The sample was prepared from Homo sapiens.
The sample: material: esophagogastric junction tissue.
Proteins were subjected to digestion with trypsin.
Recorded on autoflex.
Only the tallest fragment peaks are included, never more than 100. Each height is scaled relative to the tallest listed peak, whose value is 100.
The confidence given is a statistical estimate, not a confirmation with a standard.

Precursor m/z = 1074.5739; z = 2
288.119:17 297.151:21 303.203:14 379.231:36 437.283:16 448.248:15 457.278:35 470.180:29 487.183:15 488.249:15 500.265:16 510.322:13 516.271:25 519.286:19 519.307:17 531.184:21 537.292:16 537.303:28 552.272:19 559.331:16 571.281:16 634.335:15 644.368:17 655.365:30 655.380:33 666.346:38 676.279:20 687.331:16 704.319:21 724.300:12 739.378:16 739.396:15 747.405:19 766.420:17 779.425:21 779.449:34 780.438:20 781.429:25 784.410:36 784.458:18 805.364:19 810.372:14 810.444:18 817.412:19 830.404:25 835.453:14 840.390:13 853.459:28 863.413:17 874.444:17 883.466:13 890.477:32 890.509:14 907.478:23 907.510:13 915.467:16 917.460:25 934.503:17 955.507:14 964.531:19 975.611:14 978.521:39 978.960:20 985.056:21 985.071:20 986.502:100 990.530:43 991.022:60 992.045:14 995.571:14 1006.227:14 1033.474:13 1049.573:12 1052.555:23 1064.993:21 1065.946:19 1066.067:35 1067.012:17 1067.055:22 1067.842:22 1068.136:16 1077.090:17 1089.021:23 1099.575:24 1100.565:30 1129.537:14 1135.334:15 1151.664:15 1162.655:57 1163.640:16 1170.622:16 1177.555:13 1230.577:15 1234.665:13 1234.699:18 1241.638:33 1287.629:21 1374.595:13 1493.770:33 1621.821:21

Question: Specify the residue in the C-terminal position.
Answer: It is lysine (K).

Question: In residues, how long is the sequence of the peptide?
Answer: It contains 22 residues.

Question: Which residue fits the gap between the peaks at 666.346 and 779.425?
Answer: A gap of 113.079 fits leucine or isoleucine (L/I), residue mass 113.084.

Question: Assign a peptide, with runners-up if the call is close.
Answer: PAPLSAELQAALAMEPTPGGVK
Conf.: very high

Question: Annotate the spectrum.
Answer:
* 288.119 = int. SAE
* 303.203 = y3
* 379.231 = b4
* 448.248 = b5-H2O
* 457.278 = y5
* 519.286 = b6-H2O
* 537.303 = b6
* 655.380 = y7
* 666.346 = b7
* 766.420 = y8-H2O
* 779.425 = b8
* 784.410 = y8
* 890.477 = b9-NH3
* 907.478 = b9
* 915.467 = y9
* 978.521 = b10
* 986.502 = y10
* 990.530 = y20^2
* 1049.573 = b11
* 1066.067 = precursor-NH3^2
* 1099.575 = y11
* 1162.655 = b12
* 1170.622 = y12
* 1241.638 = y13
* 1493.770 = b15

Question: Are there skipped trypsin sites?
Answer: Count: 0.

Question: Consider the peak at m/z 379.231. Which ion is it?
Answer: That peak, m/z 379.231, is b4: the first 4 residues (PAPL), charge 1+.

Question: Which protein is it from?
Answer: Diphosphomevalonate decarboxylase (MVD, P53602), residues 347 to 368.

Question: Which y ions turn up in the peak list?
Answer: y3, y5, y7, y8, y9, y10, y11, y12, y13 and y20.